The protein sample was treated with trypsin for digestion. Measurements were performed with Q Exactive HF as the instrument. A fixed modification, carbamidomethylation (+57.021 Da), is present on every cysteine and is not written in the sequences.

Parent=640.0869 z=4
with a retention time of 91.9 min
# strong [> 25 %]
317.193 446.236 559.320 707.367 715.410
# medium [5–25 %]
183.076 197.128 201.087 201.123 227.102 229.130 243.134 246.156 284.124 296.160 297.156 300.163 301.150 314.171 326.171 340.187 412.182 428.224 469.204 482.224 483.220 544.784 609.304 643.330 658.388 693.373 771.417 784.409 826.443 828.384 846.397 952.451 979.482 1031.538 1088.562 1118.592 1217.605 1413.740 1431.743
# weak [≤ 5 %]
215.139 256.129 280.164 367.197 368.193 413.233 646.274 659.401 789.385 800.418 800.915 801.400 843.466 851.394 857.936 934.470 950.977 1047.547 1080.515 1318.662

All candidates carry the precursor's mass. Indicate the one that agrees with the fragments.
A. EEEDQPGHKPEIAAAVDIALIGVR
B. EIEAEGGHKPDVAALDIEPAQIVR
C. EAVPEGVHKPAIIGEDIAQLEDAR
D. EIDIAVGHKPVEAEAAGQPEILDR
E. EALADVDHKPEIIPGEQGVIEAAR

Choose E, EALADVDHKPEIIPGEQGVIEAAR. b and y ions matched to peaks: 1 for A, 2 for B, 2 for C, 1 for D and 15 for E.

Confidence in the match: 0.99
Fragment matches:
b2-H2O	183.076
b2	201.087
EI-CO internal	215.139
PE internal	227.102
y2-NH3	229.130
EI internal	243.134
y2	246.156
y5^2	280.164
PGE internal	284.124
b3-H2O	296.160
y3-NH3	300.163
b3	314.171
y3	317.193
PEI internal	340.187
b4-H2O	367.197
PGEQ internal	412.182
y8-H2O^2	413.233
y4-H2O	428.224
y4	446.236
PGEQG internal	469.204
b5-H2O	482.224
y5	559.320
y6	658.388
b13-H2O^2	707.367
y7	715.410
b15-H2O^2	784.409
y8-NH3	826.443
y8	843.466
b8	851.394
b16^2	857.936
b9	979.482
b20-H2O^2	1047.547
b12	1318.662
b13-H2O	1413.740
b13	1431.743